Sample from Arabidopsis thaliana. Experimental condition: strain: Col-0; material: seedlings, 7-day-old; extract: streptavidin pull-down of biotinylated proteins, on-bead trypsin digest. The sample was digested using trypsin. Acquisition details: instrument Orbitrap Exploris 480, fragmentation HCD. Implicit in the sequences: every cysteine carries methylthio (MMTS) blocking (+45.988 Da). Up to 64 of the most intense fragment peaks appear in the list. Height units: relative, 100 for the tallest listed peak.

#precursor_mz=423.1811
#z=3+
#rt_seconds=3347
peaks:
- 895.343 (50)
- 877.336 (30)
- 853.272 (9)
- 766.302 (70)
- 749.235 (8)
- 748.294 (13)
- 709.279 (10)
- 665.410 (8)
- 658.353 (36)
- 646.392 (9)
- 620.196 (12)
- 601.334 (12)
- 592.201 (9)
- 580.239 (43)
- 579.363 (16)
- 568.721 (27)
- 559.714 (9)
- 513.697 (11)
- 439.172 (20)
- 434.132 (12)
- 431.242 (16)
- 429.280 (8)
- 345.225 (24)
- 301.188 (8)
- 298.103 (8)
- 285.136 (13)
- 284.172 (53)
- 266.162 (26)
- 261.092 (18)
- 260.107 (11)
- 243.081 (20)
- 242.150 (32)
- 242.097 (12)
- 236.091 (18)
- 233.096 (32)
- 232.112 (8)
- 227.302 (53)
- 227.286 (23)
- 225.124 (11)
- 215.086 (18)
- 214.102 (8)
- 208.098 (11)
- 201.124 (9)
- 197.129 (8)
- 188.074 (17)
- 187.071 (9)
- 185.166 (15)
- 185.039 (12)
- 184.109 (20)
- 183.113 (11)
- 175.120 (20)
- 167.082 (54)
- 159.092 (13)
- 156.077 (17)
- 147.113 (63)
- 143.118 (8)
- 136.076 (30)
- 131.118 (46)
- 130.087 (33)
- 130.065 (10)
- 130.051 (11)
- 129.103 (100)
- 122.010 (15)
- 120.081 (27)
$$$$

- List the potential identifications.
  IQMEGECFHK, 99%

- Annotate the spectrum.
  120.081,immonium F
129.103,y1-H2O
130.087,y1-NH3
147.113,y1
225.124,b2-NH3
242.150,b2
266.162,y2-H2O
284.172,y2
431.242,y3
434.132,CFH internal
439.172,y7-H2O(2+)
513.697,y8(2+)
568.721,y9-H2O(2+)
580.239,y4
709.279,y5
748.294,y6-H2O
766.302,y6
877.336,y7-H2O
895.343,y7

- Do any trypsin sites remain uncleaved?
  The peptide contains none.

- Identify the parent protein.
  LIM domain-containing protein PLIM2b (PLIM2B, Q1ECF5), residues 117 to 126; the same sequence is also encoded elsewhere (other genes: 1).